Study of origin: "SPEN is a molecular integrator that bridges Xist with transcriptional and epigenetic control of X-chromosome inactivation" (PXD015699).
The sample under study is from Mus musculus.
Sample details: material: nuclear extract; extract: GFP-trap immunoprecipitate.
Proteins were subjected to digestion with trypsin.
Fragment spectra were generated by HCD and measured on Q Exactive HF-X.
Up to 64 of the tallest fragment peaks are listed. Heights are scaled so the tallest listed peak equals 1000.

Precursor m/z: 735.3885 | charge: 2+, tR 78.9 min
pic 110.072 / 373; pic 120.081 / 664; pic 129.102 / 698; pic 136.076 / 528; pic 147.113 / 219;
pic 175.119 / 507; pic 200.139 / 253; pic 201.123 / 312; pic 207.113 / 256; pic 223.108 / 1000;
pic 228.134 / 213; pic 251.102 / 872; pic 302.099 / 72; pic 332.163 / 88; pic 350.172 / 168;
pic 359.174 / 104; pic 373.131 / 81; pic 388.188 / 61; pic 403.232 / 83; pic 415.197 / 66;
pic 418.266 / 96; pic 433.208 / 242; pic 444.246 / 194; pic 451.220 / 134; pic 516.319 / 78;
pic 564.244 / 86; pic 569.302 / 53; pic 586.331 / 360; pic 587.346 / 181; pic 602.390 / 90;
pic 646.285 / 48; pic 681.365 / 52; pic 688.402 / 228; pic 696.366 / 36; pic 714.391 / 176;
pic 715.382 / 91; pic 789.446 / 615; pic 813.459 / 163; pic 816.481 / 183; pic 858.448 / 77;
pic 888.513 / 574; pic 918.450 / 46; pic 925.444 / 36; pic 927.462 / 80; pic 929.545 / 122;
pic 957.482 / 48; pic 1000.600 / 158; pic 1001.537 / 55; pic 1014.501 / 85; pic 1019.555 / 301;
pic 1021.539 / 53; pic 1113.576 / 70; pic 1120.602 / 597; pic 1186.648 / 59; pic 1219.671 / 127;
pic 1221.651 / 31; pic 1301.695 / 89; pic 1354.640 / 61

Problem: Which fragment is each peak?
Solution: 175.12 (y1); 403.23 (y3); 516.32 (y4); 587.35 (y5); 688.40 (y6); 789.45 (y7); 888.51 (y8); 1019.56 (y9); 1120.60 (y10); 1219.67 (y11); 251.10 (b2); 350.17 (b3); 451.22 (b4); 1001.54 (y9-H2O); 332.16 (b3-H2O); 433.21 (b4-H2O); 564.24 (b5-H2O); 223.11 (a2); 201.12 (int(VT)); 136.08 (imm Y)

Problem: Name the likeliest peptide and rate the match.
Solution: SYVTMVTTALIDR
Estimated probability: 0.99

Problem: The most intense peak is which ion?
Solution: The peak at m/z 223.108 is a2: the first 2 residues (SY), charge 1+, minus CO.

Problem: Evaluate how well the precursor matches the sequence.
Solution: With a calculated m/z of 735.3871, the error comes to +2.0 ppm.